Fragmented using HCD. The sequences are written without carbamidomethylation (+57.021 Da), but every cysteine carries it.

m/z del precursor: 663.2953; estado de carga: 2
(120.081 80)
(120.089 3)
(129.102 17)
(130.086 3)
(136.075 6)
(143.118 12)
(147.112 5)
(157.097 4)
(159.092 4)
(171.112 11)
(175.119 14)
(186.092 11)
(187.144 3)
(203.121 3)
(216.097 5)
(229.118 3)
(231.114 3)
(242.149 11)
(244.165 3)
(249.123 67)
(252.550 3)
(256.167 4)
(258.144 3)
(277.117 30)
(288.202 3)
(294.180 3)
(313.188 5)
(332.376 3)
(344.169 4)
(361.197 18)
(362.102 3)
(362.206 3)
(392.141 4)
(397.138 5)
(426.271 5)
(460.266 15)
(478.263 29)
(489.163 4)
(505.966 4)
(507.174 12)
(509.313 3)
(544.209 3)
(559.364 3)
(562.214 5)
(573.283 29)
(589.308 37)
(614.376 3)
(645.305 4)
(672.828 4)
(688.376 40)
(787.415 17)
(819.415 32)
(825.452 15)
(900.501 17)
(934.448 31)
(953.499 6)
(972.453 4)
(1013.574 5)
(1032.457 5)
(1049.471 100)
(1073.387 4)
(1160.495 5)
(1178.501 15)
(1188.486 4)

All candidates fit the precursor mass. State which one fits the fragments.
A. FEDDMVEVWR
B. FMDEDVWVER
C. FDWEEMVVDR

Pick A, FEDDMVEVWR. Matched b and y ions by option: 12 for A, 4 for B and 2 for C.

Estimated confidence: high, 99%
Interpreted peaks: {"y8": 1049.471, "Imm-F": 120.081, "a2": 249.123, "y5": 688.376, "y4": 589.308, "y6": 819.415, "y7": 934.448, "b2": 277.117, "y2": 361.197, "y3": 460.266, "y9": 1178.501, "y1": 175.119, "b4": 507.174, "y9-H2O": 1160.495, "Imm-W": 159.092, "b3": 392.141, "y2-NH3": 344.169, "b4-H2O": 489.163, "internal DDM": 362.102, "internal MV-CO": 203.121, "internal VE": 229.118, "internal MV": 231.114}